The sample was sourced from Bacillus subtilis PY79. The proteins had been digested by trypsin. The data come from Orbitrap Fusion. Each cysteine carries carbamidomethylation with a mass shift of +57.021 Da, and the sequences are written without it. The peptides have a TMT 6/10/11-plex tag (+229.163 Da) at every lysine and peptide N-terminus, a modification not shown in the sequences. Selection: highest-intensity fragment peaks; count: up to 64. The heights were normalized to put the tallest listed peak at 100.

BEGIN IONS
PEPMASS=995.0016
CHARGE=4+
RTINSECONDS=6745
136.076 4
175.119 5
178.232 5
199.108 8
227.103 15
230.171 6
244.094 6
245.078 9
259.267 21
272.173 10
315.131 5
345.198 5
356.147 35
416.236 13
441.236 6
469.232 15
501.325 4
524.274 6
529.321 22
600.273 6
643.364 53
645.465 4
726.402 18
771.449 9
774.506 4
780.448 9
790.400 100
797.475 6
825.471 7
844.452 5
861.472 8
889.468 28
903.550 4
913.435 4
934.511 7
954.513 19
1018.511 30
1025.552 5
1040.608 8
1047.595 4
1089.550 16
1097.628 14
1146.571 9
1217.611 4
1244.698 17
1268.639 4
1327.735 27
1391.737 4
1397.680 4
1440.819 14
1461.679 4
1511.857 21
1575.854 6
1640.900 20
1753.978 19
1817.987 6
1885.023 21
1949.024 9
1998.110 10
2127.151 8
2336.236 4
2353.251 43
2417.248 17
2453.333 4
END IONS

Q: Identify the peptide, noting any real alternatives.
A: DAINM(+15.99)VEAGADEVPEEIMLEAIM(+15.99)FGHEEIKR, probability 0.99

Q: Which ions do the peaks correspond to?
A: y1 at 175.119, internal PE-28 at 199.108, internal PE at 227.103, whole tag at 230.171, internal GAD at 244.094, internal DE at 245.078, internal AGAD at 315.131, b1 at 345.198, internal PEE at 356.147, b2 at 416.236, internal PEEI at 469.232, a3 at 501.325, b3 at 529.321, internal PEEIM at 600.273, b4 at 643.364, y3 at 645.465, b5-64 at 726.402, y4 at 774.506, b5 at 790.400, b6-64 at 825.471, a6 at 861.472, b6 at 889.468, y5 at 903.550, b7-64 at 954.513, b7 at 1018.511, b8-64 at 1025.552, y6 at 1040.608, b8 at 1089.550, y7 at 1097.628, b9 at 1146.571, b10 at 1217.611, y8 at 1244.698, b11-64 at 1268.639, y9-64 at 1327.735, y9 at 1391.737, b12-64 at 1397.680, y10-64 at 1440.819, b12 at 1461.679, y11-64 at 1511.857, y11 at 1575.854, y12-64 at 1640.900, y13-64 at 1753.978, y13 at 1817.987, y14-64 at 1885.023, y14 at 1949.024, y15-64 at 1998.110, y16-64 at 2127.151, y18-64 at 2353.251, y18 at 2417.248

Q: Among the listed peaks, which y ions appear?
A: y1, y3, y4, y5, y6, y7, y8, y9, y11, y13, y14 and y18.

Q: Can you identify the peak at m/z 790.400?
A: mz=790.400; ion=b5; description=the first 5 residues (DAINM), charge 1+